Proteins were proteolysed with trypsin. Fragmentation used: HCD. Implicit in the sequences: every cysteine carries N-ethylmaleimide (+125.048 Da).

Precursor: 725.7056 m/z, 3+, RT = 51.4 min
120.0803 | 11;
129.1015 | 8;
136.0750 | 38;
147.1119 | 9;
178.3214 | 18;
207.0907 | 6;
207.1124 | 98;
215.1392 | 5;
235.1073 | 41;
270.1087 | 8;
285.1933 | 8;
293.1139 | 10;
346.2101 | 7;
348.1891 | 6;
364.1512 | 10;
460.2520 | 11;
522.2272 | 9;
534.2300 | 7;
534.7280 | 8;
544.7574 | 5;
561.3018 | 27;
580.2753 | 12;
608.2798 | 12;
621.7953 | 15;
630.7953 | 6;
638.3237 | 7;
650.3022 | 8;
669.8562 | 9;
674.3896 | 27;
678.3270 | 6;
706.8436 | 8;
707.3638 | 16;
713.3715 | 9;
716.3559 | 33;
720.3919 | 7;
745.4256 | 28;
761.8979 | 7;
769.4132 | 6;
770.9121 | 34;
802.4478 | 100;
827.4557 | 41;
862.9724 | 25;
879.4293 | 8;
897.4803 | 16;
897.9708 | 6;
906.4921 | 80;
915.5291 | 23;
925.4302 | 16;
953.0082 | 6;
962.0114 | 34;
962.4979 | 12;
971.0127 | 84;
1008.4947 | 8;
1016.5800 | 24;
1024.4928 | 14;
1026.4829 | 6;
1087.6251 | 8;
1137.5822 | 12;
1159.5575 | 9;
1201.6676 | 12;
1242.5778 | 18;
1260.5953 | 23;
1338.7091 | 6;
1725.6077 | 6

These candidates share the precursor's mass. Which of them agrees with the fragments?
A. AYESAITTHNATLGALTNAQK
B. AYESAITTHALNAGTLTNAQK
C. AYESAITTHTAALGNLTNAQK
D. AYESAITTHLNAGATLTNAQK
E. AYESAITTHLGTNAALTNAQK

A, which is AYESAITTHNATLGALTNAQK. b and y ions with a match: 27 for A, 17 for B, 17 for C, 17 for D and 18 for E.

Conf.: 0.99
Peak labels: y1-H2O = 129.1015, Y immonium = 136.0750, y1 = 147.1119, a2 = 207.1124, internal-IT = 215.1392, b2 = 235.1073, internal-YE = 293.1139, y3 = 346.2101, b3 = 364.1512, y4 = 460.2520, b5 = 522.2272, b10^2 = 544.7574, y5 = 561.3018, b11^2 = 580.2753, b12-H2O^2 = 621.7953, b12^2 = 630.7953, y13^2 = 669.8562, y6 = 674.3896, b13-H2O^2 = 678.3270, b14-H2O^2 = 706.8436, y14^2 = 720.3919, y7 = 745.4256, y15-H2O^2 = 761.8979, y15^2 = 770.9121, y8 = 802.4478, y16^2 = 827.4557, y17^2 = 862.9724, y18-H2O^2 = 897.4803, y18-NH3^2 = 897.9708, y18^2 = 906.4921, y9 = 915.5291, y19-H2O^2 = 962.0114, y19-NH3^2 = 962.4979, y19^2 = 971.0127, y10 = 1016.5800, y11 = 1087.6251, b11 = 1159.5575, y12 = 1201.6676, b12-H2O = 1242.5778, b12 = 1260.5953, y13 = 1338.7091